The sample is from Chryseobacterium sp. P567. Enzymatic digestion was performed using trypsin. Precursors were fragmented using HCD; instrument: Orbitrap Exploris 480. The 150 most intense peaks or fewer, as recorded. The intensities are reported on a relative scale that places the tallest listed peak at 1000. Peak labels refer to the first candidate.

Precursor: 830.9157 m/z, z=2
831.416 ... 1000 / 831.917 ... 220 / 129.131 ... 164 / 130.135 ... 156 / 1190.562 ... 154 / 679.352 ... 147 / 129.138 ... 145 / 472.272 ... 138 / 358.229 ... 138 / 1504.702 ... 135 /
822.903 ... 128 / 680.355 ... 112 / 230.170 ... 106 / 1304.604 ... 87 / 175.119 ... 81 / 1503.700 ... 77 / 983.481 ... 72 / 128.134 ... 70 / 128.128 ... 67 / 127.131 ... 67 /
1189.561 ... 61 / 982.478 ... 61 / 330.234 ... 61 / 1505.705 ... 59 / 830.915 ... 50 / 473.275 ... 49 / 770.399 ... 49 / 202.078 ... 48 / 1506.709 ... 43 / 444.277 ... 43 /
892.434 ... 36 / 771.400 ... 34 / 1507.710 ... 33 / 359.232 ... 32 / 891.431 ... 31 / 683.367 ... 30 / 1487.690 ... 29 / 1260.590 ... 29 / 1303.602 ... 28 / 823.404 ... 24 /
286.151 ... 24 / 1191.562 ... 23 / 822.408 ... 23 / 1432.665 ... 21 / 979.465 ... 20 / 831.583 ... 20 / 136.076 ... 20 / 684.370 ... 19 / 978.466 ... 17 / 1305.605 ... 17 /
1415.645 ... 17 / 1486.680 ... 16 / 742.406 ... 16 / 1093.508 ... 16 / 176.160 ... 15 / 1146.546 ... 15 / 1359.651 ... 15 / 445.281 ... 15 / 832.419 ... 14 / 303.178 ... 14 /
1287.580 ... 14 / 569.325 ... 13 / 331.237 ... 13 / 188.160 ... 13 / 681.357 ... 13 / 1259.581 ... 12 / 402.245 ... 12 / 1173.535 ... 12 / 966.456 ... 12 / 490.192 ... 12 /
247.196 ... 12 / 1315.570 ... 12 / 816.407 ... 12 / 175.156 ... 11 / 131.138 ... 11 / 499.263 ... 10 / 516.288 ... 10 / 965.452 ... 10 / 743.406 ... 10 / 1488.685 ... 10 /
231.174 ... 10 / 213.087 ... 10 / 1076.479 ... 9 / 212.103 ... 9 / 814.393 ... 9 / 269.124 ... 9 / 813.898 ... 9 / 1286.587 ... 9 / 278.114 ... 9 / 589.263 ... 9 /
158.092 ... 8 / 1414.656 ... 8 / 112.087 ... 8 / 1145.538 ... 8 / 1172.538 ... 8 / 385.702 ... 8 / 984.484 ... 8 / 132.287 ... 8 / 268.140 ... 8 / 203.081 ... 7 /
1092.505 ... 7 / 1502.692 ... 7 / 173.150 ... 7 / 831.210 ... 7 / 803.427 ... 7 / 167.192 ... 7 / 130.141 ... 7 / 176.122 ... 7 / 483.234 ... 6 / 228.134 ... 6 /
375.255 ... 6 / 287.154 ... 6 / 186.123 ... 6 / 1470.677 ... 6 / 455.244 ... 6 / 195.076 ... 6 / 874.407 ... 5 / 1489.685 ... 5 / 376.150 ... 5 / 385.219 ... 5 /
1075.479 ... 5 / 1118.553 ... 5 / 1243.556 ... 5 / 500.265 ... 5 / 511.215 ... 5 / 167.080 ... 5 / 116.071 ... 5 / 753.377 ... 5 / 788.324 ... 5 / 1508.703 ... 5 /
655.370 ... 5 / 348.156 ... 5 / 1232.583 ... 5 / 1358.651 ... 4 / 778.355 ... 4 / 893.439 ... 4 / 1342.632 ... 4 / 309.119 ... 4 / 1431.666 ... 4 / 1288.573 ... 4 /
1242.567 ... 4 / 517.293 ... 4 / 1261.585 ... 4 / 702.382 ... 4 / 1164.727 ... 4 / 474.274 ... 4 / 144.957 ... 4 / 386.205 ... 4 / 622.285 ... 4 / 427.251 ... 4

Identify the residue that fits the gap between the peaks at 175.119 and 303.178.
The interval measures 128.059 and matches glutamine (Q), residue mass 128.059.

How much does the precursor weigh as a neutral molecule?
Neutral mass: 1659.817 Da; formula: (m/z − 1.00728) × 2.

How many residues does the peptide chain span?
The peptide has 12 residues.

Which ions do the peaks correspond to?
175.119 y1; 303.178 y2; 402.245 y3; 516.288 y4; 679.352 y5; 891.431 y7; 978.466 y8; 1092.505 y9; 1189.561 y10; 1303.602 y11; 358.229 b1; 472.272 b2; 569.325 b3; 683.367 b4; 770.399 b5; 982.478 b7; 1145.538 b8; 1259.581 b9; 1358.651 b10; 158.092 y1-NH3; 286.151 y2-NH3; 385.219 y3-NH3; 499.263 y4-NH3; 874.407 y7-NH3; 1075.479 y9-NH3; 1172.538 y10-NH3; 455.244 b2-NH3; 753.377 b5-NH3; 965.452 b7-NH3; 1242.567 b9-NH3; 330.234 a1; 444.277 a2; 655.370 a4; 742.406 a5; 822.408 prec-NH3 2+; 830.915 prec 2+; 212.103 int. NP; 213.087 int. PD; 228.134 int. VQ; 278.114 int. YN; 376.150 int. PDY; 490.192 int. PDYN; 511.215 int. PNSPD; 589.263 int. PDYNV; 112.087 R-NH3 immonium; 136.076 Y immonium; 230.170 tag ion; 127.131 tag reporter; 128.128 tag reporter; 128.134 tag reporter; 129.131 tag reporter; 129.138 tag reporter; 130.135 tag reporter; 130.141 tag reporter; 131.138 tag reporter; 176.122 y1 isotope; 231.174 tag ion isotope; 287.154 y2-NH3 isotope; 331.237 a1 isotope; 359.232 b1 isotope; 445.281 a2 isotope; 473.275 b2 isotope; 474.274 b2 2nd isotope; 500.265 y4-NH3 isotope; 517.293 y4 isotope; 680.355 y5 isotope; 681.357 y5 2nd isotope; 684.370 b4 isotope; 743.406 a5 isotope; 771.400 b5 isotope; 966.456 b7-NH3 isotope; 979.465 y8 isotope; 983.481 b7 isotope; 984.484 b7 2nd isotope

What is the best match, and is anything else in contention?
[TMT6plex]-QNPNSPDYNVQR
Estimated probability: 0.99

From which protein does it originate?
Lon protease (lon, A0AAD0YWX3, Chryseobacterium indologenes), residues 310 to 321; number of other genes with the same peptide: 1.

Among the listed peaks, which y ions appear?
y1, y2, y3, y4, y5, y7, y8, y9, y10 and y11.

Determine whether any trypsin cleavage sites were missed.
No.